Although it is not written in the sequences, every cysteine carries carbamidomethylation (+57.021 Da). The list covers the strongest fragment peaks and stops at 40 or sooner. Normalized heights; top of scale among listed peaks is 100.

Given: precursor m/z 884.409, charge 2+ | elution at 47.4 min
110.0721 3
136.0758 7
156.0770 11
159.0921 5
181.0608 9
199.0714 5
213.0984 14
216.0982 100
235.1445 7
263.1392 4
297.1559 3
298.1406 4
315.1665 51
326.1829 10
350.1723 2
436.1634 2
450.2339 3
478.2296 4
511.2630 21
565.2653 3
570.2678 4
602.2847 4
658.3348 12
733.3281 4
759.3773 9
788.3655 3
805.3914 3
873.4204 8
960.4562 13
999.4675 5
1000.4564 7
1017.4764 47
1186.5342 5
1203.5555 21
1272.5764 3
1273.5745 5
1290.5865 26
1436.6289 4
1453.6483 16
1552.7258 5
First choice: SQVYSWGSNTFGQLGH (confidence 0.99)
Chemical formula: C79H110N22O25
Theoretical neutral mass: 1766.8012 Da
Explained intensity: 94%
Precursor neutral mass: 1766.803 Da
Identified fragments: y1 at 156.0770, y2 at 213.0984, y3 at 326.1829, y5 at 511.2630, y6 at 658.3348, y7 at 759.3773, y8 at 873.4204, y9 at 960.4562, y10 at 1017.4764, y11 at 1203.5555, y11++ at 602.2847, y12 at 1290.5865, y13 at 1453.6483, y14 at 1552.7258, b2 at 216.0982, b3 at 315.1665, b4 at 478.2296, b5 at 565.2653, y10-H2O at 999.4675, y10-NH3 at 1000.4564, y11-NH3 at 1186.5342, y12-H2O at 1272.5764, y13-NH3 at 1436.6289, b2-NH3 at 199.0714, b3-H2O at 297.1559, b3-NH3 at 298.1406, b6-H2O at 733.3281, a4 at 450.2339, VY-CO internal at 235.1445, VY internal at 263.1392, VYS internal at 350.1723, H immonium at 110.0721, Y immonium at 136.0758, W immonium at 159.0921

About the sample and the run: The sample derives from Homo sapiens. Fragmentation mode: HCD.